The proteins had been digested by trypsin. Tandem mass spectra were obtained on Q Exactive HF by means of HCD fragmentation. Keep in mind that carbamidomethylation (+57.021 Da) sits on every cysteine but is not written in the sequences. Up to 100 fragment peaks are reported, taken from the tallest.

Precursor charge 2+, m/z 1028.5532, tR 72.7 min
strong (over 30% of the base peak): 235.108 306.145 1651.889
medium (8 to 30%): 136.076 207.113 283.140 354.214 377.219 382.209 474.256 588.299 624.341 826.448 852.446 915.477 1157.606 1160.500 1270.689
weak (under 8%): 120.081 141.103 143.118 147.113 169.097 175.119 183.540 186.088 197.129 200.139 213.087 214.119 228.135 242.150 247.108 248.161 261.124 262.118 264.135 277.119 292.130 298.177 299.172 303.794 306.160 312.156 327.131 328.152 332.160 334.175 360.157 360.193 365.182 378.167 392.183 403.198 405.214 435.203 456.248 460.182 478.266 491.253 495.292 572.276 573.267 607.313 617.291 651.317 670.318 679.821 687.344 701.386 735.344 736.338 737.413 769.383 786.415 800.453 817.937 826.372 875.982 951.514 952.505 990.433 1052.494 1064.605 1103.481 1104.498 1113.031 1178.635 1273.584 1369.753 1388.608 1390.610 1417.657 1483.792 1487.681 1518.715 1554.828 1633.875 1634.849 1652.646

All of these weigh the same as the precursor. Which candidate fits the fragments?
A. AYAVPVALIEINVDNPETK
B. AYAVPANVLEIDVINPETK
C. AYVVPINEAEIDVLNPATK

B.

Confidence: 99%
Interpreted peaks:
imm. Y	136.08
int(PA-CO)	141.10
y1	147.11
int(PA)	169.10
int(AN)	186.09
int(VP)	197.13
int(IN-CO)	200.14
a2	207.11
int(NV)	214.12
int(IN)	228.14
b2	235.11
y2	248.16
int(PAN)	283.14
b3	306.15
int(PET)	328.15
int(YAV)	334.18
a4	377.22
int(VPAN)	382.21
b4	405.21
y4-H2O	456.25
y4	474.26
int(PANVL)	495.29
y5	588.30
b7-NH3	670.32
b7	687.34
y6	701.39
b8-NH3	769.38
b8	786.42
y7	800.45
y15-NH3++	817.94
y15++	826.45
y16++	875.98
y8	915.48
y10	1157.61
y11	1270.69
y12	1369.75
y13	1483.79
y14	1554.83
y15-H2O	1633.88
y15	1651.89